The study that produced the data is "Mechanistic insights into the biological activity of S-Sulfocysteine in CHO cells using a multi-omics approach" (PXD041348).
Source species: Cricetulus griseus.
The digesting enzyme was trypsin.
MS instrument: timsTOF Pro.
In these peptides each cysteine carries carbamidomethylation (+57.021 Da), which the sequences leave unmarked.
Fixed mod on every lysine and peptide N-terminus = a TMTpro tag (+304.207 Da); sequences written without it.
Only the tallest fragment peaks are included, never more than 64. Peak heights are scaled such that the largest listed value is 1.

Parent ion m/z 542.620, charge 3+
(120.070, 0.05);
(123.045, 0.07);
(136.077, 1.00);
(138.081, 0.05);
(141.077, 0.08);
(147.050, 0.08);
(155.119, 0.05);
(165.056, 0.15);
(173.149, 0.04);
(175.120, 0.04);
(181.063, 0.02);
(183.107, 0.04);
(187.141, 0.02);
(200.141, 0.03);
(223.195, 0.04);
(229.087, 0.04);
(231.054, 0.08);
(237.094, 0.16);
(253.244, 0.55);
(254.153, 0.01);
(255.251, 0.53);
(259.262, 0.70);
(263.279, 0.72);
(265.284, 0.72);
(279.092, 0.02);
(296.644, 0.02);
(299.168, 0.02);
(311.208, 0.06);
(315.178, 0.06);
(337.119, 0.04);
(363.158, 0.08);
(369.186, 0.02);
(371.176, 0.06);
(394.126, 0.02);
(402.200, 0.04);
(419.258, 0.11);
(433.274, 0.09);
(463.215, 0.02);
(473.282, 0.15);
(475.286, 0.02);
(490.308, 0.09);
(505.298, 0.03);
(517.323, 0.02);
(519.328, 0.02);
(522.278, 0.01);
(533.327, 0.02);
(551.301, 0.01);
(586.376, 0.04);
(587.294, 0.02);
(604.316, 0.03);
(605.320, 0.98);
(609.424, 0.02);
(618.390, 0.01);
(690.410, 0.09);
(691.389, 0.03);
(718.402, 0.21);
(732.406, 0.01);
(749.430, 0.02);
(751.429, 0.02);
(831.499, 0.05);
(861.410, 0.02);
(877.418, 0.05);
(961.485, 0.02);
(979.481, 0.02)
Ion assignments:
ion	m/z
imm Y	136.077
y4+	473.282
b1+	419.258
b5+	877.418
y1+	175.120
y5+	586.376
y8-H2O+	961.485
y8+	979.481
y6+	749.430
y6-NH3+	732.406
Assignment: NVEDDYIANLR
Conf.: 98%
Mods: only the fixed ones
Molecular formula: C64[13C]7H113N17[15N]2O24
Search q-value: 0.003
Protein match: DnaJ homolog subfamily B member 12 isoform X2 (Dnajb12, A0A9J7EWE0)
Position in protein: 317-327
Neutral mass: 1624.838 Da
Order not shown by the fragments: V2-E3, A8-L10